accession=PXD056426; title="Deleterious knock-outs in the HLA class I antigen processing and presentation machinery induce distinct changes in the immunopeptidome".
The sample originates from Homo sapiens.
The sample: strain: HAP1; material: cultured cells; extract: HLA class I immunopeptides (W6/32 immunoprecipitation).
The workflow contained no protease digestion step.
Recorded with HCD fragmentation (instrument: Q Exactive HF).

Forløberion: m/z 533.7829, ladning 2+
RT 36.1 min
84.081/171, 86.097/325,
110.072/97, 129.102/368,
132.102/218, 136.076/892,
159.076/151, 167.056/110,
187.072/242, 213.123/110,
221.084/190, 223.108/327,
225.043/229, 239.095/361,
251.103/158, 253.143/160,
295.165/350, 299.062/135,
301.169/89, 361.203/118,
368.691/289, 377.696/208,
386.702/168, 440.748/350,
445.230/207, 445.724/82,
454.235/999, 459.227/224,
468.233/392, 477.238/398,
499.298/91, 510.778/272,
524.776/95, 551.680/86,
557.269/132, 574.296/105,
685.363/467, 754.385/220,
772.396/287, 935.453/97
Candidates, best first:
  GEVRDKSYL (very high, 99%)
Calculated monoisotopic mass: 1065.5455 Da | Explained intensity: 56% | Observed mass: 1065.551 Da
Peaks accounted for: [(84.081, "immonium K-NH3"), (86.097, "immonium L/I"), (132.102, "y1"), (136.076, "immonium Y"), (159.076, "a2"), (187.072, "b2"), (223.108, "int SY-CO"), (251.103, "int SY"), (295.165, "y2"), (377.696, "b7-H2O²⁺"), (386.702, "b7²⁺"), (440.748, "y7²⁺"), (459.227, "b8-H2O²⁺"), (468.233, "b8²⁺"), (499.298, "int VRDK"), (524.776, "prec-H2O²⁺"), (557.269, "b5"), (685.363, "b6"), (754.385, "b7-H2O"), (772.396, "b7"), (935.453, "b8")]